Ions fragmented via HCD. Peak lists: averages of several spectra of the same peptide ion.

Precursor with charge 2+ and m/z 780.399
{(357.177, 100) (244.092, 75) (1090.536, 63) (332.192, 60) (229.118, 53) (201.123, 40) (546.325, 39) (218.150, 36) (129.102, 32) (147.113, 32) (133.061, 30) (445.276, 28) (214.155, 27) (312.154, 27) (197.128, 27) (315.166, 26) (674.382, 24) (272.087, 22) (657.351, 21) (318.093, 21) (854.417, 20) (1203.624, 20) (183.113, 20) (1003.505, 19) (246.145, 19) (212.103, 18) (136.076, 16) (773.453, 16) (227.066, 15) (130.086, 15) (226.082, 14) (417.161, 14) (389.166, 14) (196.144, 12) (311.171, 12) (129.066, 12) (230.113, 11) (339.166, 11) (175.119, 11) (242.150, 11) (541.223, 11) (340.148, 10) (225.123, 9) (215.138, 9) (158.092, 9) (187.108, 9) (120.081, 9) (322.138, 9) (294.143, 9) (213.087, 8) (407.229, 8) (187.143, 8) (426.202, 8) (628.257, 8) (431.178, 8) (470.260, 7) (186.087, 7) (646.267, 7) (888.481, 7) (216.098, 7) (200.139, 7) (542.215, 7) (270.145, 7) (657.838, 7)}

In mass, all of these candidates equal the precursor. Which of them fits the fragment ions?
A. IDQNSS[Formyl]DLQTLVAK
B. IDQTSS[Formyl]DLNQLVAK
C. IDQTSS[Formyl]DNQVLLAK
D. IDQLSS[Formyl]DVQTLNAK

Choice D, IDQLSS[Formyl]DVQTLNAK. Matches among the b and y ions: 5 for A, 5 for B, 5 for C and 14 for D.

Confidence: probable
Peaks accounted for:
mz,ion
129.10,y1-H2O
130.09,y1-NH3
147.11,y1
158.09,internal-NA-CO
186.09,internal-NA
187.14,internal-TL-CO
197.13,internal-TL-H2O
200.14,y2-H2O
201.12,a2
212.10,internal-QT-H2O
214.16,internal-QL-CO
215.14,internal-TL
216.10,internal-DQ-CO
218.15,y2
229.12,b2
230.11,internal-QT
242.15,internal-QL
244.09,internal-DQ
315.17,y3-NH3
318.09,internal-SS[Formyl]D
332.19,y3
339.17,b3-H2O
340.15,b3-NH3
357.18,b3
417.16,internal-SS[Formyl]DV
431.18,internal-LSS[Formyl]D
445.28,y4
470.26,b4
546.33,y5
657.35,y6-NH3
674.38,y6
773.45,y7
888.48,y8
1003.51,y9
1090.54,y10
1203.62,y11